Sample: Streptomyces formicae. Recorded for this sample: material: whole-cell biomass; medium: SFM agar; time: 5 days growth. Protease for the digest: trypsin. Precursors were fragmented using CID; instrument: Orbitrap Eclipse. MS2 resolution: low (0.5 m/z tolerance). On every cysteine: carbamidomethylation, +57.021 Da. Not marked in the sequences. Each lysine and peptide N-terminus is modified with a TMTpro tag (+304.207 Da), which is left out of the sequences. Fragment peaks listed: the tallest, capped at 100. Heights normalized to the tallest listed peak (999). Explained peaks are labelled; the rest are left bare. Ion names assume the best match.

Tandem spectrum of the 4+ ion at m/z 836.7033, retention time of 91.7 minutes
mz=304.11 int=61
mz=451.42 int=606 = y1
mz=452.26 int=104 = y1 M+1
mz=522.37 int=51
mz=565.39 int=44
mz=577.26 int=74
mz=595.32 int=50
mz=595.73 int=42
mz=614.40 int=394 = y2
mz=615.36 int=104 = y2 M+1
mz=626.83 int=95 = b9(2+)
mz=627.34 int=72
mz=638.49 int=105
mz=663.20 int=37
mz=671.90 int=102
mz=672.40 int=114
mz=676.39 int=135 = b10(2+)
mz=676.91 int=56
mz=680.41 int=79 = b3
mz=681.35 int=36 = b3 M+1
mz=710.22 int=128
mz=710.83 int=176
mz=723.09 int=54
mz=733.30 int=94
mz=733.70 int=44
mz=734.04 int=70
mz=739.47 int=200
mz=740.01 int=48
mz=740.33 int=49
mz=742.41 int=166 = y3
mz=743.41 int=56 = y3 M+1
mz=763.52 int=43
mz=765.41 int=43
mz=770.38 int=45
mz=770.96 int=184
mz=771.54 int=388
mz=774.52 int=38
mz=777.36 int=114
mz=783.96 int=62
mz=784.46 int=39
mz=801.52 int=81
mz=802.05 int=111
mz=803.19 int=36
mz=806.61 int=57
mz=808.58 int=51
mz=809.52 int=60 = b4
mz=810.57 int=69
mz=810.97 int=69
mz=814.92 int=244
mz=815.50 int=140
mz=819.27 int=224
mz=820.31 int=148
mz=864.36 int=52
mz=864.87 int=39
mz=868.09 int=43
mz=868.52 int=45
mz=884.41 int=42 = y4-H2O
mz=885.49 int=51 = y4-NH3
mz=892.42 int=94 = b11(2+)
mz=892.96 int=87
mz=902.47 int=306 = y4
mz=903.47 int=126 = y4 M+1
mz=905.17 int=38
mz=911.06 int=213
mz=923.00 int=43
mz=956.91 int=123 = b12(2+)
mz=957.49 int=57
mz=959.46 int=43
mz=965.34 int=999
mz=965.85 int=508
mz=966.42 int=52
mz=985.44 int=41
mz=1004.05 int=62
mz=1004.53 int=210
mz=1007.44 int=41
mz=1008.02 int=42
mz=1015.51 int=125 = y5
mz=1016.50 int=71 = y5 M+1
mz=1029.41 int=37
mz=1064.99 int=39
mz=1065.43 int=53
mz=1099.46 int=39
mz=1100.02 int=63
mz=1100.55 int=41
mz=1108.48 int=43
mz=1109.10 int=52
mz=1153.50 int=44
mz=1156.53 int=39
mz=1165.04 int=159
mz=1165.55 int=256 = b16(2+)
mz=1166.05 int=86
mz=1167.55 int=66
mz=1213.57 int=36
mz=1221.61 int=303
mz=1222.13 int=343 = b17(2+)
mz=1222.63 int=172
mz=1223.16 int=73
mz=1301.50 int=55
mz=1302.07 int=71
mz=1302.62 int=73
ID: YVLEGDGDVVKETDSLLCQYK (very strong)
PTMs: only the fixed ones
Chemical formula: C130[13C]21H242N28[15N]6O47S
Mass error: +0.1 ppm
Share of listed intensity explained: 30%
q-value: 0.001
From protein: peptidylprolyl isomerase (KY5_1441c, A0A291Q428)
Location: 232-252
Organism: Streptomyces formicae
Observed mass: 3342.784 Da
Order not shown by the fragments: Y1-L3, G5-V9, T13-L16